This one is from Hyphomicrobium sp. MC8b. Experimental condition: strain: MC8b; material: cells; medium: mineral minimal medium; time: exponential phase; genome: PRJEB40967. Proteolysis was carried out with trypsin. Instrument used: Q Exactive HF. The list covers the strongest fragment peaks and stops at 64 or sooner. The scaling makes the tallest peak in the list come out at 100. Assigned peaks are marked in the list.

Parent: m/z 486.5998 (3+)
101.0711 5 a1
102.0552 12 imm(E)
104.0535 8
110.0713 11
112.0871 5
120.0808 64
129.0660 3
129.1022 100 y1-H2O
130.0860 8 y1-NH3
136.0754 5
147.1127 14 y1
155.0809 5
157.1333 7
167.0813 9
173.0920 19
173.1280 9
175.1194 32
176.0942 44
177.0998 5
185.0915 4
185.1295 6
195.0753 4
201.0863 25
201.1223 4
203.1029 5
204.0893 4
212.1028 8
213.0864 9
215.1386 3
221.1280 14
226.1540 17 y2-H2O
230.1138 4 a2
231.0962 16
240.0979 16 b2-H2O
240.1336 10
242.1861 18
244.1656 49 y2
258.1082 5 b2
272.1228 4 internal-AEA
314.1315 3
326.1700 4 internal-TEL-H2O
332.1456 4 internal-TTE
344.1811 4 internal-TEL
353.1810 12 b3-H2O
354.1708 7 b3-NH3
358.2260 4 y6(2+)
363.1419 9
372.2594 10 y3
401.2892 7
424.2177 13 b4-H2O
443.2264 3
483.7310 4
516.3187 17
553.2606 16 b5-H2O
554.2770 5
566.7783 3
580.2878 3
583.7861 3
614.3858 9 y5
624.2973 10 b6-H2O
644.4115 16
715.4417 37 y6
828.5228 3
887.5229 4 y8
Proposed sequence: QEIAEATTELKPK, probability 99%
PTMs: none
Molecular formula: C63H108N16O23
Error: +0.2 ppm
Matched intensity: 46%
Measured neutral mass: 1456.778 Da
Order taken from the database: Q1-E2, I3-E5, A6-T7, E9-L10